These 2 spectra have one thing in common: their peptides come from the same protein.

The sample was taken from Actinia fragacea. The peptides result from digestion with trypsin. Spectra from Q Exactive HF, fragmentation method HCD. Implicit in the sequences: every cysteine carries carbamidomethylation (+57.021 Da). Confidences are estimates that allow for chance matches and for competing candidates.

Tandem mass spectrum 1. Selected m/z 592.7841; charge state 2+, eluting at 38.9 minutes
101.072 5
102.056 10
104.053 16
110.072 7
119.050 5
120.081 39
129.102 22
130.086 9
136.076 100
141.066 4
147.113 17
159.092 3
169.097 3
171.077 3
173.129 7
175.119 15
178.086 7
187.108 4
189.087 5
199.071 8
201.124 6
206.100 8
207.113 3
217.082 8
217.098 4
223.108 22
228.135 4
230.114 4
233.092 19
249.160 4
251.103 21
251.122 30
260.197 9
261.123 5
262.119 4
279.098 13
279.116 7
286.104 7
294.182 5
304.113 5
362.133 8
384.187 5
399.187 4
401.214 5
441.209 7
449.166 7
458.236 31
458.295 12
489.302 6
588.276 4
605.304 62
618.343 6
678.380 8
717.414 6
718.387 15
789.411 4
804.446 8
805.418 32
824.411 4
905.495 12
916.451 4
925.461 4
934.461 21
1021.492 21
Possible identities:
- YSESIFGPER, near certain
Peak labels:
E immonium	102.056
F immonium	120.081
Y immonium	136.076
int. SI-CO	173.129
y(1)+	175.119
int. SE-CO	189.087
int. SE-H2O	199.071
int. SI	201.124
int. SE	217.082
a(2)+	223.108
b(2)-H2O+	233.092
b(2)+	251.103
int. SES-H2O	286.104
int. SES	304.113
b(3)-H2O+	362.133
y(3)-NH3+	384.187
y(3)+	401.214
y(4)-NH3+	441.209
b(4)-H2O+	449.166
y(4)+	458.236
y(5)-NH3+	588.276
y(5)+	605.304
y(6)+	718.387
y(7)+	805.418
y(8)-H2O+	916.451
y(8)+	934.461
y(9)+	1021.492

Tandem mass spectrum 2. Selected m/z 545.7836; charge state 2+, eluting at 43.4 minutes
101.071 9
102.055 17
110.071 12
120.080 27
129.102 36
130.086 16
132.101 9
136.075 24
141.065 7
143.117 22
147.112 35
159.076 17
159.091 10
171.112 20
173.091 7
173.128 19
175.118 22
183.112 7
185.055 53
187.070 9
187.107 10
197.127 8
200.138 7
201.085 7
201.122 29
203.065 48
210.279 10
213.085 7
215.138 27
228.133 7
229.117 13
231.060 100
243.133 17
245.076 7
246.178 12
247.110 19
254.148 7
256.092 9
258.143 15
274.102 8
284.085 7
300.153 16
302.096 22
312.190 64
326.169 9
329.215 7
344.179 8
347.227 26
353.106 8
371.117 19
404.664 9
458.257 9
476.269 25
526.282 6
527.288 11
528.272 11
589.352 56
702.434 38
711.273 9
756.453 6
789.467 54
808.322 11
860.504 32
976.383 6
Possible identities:
- DDASLLETVK, near certain
Peak labels:
E immonium	102.055
y(1)-H2O+	129.102
y(1)-NH3+	130.086
int. AS-H2O	141.065
y(1)+	147.112
int. AS	159.076
int. SL-CO	173.128
int. SL-H2O	183.112
int. DA	187.070
int. SL	201.122
a(2)+	203.065
int. LE-CO	215.138
b(2)+	231.060
int. LE	243.133
y(2)+	246.178
a(3)+	274.102
b(3)-H2O+	284.085
b(3)+	302.096
int. LET-H2O	326.169
y(3)-H2O+	329.215
int. LET	344.179
y(3)+	347.227
b(4)-H2O+	371.117
y(4)-H2O+	458.257
y(4)+	476.269
y(5)+	589.352
y(6)+	702.434
y(7)+	789.467
y(8)+	860.504

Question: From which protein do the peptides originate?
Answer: Protein LONG AFTER FAR-RED 3-like (LOC116297822, A0A6P8I2F3, Actinia tenebrosa).

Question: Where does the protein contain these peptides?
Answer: DDASLLETVK (347-356), YSESIFGPER (433-442).

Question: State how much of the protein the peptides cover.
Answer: Covered: 20 of 570 residues = 4%.